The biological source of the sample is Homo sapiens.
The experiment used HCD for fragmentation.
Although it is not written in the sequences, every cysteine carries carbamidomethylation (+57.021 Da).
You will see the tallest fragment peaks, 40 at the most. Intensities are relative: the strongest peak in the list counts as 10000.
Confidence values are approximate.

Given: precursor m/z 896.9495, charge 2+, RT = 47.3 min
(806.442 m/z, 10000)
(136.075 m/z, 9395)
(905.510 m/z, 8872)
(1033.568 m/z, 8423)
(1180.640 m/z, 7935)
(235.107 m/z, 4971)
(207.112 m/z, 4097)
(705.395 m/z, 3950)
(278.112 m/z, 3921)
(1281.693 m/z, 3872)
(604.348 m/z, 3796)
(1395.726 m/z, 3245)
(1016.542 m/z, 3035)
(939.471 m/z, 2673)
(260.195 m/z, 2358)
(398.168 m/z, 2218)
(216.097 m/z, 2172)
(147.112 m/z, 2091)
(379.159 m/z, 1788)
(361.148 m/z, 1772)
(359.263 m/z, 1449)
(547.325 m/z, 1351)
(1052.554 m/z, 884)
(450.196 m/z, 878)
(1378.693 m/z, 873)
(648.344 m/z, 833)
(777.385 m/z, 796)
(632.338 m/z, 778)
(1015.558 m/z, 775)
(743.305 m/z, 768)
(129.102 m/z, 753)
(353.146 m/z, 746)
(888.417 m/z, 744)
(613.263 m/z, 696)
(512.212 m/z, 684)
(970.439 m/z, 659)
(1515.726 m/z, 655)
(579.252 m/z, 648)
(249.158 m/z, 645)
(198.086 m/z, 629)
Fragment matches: y1 +K = 147.112, y2 +L = 260.195, y3 +V = 359.263, y5 +GM = 547.325, y6 +G = 604.348, y7 +T = 705.395, y8 +T = 806.442, y9 +V = 905.510, y10 +Q = 1033.568, y11 +F = 1180.640, y12 +T = 1281.693, y13 +N = 1395.726, b2 +YA = 235.107, b3 +Y = 398.168, b4 +N = 512.212, b5 +T = 613.263, y1-H2O = 129.102, y10-H2O = 1015.558, y10-NH3 = 1016.542, y12-H2O++ = 632.338, y13-NH3 = 1378.693, b6-NH3 = 743.305, b8-NH3 = 970.439, a2 = 207.112, internal NT-H2O = 198.086, internal NT = 216.097, internal YN = 278.112, internal YNT-H2O = 361.148, internal YNT = 379.159, internal AYNT = 450.196, Imm-Y = 136.075
Shortlist:
1) YAYNTFQVTTGGMVLK | high, 99%
Formula: C82H125N19O24S
Calculated monoisotopic mass: 1791.8866 Da
Precursor error: -1.2 ppm
Bonds covered: 13 of 15
Protein match: Complement C1q subcomponent subunit B (C1QB, P02746)
Neutral mass: 1791.884 Da